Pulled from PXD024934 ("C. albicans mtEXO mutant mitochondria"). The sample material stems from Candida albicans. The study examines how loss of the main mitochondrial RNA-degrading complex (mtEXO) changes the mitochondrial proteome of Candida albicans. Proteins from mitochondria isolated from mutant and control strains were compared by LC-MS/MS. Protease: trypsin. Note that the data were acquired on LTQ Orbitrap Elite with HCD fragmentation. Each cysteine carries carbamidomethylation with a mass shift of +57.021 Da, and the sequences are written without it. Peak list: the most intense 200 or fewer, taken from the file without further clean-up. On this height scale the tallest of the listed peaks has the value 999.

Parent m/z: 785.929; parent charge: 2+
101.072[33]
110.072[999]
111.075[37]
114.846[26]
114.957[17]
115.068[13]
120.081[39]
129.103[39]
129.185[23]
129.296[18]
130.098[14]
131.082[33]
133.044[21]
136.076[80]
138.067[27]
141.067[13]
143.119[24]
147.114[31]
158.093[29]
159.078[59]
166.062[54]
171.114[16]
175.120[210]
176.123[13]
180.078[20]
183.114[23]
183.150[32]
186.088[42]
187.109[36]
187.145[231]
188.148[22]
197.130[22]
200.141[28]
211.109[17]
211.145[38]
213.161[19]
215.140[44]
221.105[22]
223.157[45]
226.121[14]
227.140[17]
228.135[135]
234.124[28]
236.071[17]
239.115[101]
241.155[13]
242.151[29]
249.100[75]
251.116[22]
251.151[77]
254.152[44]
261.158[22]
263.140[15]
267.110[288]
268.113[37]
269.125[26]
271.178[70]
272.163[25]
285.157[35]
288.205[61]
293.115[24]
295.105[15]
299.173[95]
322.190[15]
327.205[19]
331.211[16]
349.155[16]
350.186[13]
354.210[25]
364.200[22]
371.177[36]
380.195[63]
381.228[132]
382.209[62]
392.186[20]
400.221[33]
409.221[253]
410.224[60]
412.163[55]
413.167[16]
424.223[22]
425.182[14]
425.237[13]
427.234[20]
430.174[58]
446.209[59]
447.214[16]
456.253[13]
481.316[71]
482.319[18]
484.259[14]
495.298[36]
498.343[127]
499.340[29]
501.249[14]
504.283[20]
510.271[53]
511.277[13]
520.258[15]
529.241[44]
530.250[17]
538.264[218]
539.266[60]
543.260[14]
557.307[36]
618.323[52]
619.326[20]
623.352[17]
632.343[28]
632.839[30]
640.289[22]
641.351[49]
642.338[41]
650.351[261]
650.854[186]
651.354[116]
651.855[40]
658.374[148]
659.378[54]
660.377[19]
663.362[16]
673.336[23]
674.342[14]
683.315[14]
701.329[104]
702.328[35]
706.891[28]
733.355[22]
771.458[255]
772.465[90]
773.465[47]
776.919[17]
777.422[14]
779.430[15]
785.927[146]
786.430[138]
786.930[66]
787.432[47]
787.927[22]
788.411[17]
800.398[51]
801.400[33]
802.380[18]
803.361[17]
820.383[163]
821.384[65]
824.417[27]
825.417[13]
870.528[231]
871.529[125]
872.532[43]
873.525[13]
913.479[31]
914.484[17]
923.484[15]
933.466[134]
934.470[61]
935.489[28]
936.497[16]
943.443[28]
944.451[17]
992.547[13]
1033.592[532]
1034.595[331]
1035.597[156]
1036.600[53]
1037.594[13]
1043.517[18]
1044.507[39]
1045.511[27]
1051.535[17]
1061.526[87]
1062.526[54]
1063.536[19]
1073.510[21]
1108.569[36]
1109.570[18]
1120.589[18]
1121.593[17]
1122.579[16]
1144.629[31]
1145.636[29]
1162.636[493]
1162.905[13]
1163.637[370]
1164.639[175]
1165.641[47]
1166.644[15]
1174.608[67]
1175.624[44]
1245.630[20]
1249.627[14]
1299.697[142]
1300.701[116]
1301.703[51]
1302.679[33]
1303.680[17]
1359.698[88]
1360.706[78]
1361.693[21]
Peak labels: 175.120 (y1 +R), 288.205 (y2 +I), 498.343 (y4 +PL), 658.374 (y5 +C), 771.458 (y6 +L), 870.528 (y7 +V), 1033.592 (y8 +Y), 1162.636 (y9 +E), 1299.697 (y10 +H), 650.351 (y10++), 706.891 (y11++ +I), 159.078 (b2 +SA), 272.163 (b3 +I), 409.221 (b4 +H), 538.264 (b5 +E), 701.329 (b6 +Y), 800.398 (b7 +V), 913.479 (b8 +L), 1073.510 (b9 +C), 158.093 (y1-NH3), 271.178 (y2-NH3), 481.316 (y4-NH3), 641.351 (y5-NH3), 1144.629 (y9-H2O), 141.067 (b2-H2O), 254.152 (b3-H2O), 520.258 (b5-H2O), 683.315 (b6-H2O), 131.082 (a2), 381.228 (a4), 510.271 (a5), 673.336 (a6), 776.919 (parent-H2O++), 785.927 (parent++), 183.150 (int(PL-CO)), 211.145 (int(PL)), 213.161 (int(VL)), 223.157 (int(IH-CO)), 239.115 (int(HE-CO)), 249.100 (int(HE-H2O)), 251.151 (int(IH)), 263.140 (int(YV)), 267.110 (int(HE)), 293.115 (int(EY)), 322.190 (int(AIH)), 371.177 (int(LCP)), 380.195 (int(IHE)), 392.186 (int(EYV)), 412.163 (int(HEY-H2O)), 430.174 (int(HEY)), 484.259 (int(LCPL)), 529.241 (int(HEYV)), 543.260 (int(IHEY)), 110.072 (immonium H), 133.044 (immonium C(cam)), 136.076 (immonium Y), 111.075 (immonium H isotope), 176.123 (y1 isotope), 268.113 (int(HE) isotope), 410.224 (b4 isotope), 413.167 (int(HEY-H2O) isotope), 482.319 (y4-NH3 isotope), 511.277 (a5 isotope), 539.266 (b5 isotope), 650.854 (y10++ isotope), 651.354 (y10++ 2nd isotope), 651.855 (y10++ 3rd isotope), 659.378 (y5 isotope), 660.377 (y5 2nd isotope), 674.342 (a6 isotope), 702.328 (b6 isotope), 772.465 (y6 isotope), 773.465 (y6 2nd isotope), 777.422 (parent-H2O++ isotope), 786.430 (parent++ isotope), 786.930 (parent++ 2nd isotope), 787.432 (parent++ 3rd isotope), 801.400 (b7 isotope), 871.529 (y7 isotope), 872.532 (y7 2nd isotope), 914.484 (b8 isotope), 1034.595 (y8 isotope), 1035.597 (y8 2nd isotope), 1036.600 (y8 3rd isotope), 1145.636 (y9-H2O isotope), 1163.637 (y9 isotope), 1164.639 (y9 2nd isotope), 1165.641 (y9 3rd isotope), 1300.701 (y10 isotope), 1301.703 (y10 2nd isotope)
Peptide: SAIHEYVLCPLIR
Confidence: 0.99
Molecular formula: C71H115N19O19S
Monoisotopic mass: 1569.8337 Da
Share of listed intensity explained: 71%
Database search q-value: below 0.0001
Taxon: Candida albicans
Order not fixed by the main ion series: S1-A2, P10-L11
Probably mixed in: LGNYENVEILYNK, 2+, precursor 784.91. Ions: 147.114 (y1), 171.114 (b2), 261.158 (y2), 285.157 (b3), 424.223 (y3), 779.430 (y6), 992.547 (y8), 1121.593 (y9)